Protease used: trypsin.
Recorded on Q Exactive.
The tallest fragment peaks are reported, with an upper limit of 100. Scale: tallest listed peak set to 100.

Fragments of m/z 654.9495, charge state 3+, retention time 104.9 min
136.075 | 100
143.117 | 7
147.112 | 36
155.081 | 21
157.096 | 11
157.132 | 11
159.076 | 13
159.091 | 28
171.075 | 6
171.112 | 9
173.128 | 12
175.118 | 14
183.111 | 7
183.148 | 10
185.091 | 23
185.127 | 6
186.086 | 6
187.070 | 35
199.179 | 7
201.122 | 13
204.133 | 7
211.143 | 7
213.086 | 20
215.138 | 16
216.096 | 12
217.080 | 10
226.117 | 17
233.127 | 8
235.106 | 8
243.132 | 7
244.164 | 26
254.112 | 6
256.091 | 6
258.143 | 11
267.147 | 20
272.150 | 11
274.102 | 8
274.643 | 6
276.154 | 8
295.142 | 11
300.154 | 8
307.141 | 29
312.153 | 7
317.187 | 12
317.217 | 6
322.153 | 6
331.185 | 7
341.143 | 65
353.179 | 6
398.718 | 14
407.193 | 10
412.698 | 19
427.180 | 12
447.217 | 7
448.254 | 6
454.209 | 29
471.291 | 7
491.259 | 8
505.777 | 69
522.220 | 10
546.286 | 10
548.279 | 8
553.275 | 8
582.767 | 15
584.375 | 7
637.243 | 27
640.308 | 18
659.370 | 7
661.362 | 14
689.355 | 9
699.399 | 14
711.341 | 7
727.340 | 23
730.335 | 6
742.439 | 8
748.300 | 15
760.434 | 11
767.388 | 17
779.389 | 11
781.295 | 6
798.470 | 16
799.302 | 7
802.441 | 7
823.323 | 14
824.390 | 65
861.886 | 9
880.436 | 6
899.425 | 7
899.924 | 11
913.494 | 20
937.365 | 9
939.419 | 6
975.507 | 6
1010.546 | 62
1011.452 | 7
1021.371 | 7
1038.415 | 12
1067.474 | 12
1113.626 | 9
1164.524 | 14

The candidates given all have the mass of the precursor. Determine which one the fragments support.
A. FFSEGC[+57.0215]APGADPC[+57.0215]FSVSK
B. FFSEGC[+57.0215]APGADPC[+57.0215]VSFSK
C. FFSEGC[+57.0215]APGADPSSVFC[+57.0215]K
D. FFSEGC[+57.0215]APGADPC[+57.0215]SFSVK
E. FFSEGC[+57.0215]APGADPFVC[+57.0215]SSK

Answer: C

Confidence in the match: very strong, 99%
Identified fragments: {"y1": 147.112, "internal-APG": 226.117, "internal-SEG-H2O": 256.091, "a2": 267.147, "internal-SEG": 274.102, "b2": 295.142, "y2": 307.141, "internal-PGAD": 341.143, "y7++": 412.698, "y3": 454.209, "y4": 553.275, "y11++": 582.767, "y5": 640.308, "y6": 727.340, "b7-H2O": 781.295, "b7": 799.302, "y7": 824.390, "y8": 939.419, "y10": 1067.474, "y11": 1164.524}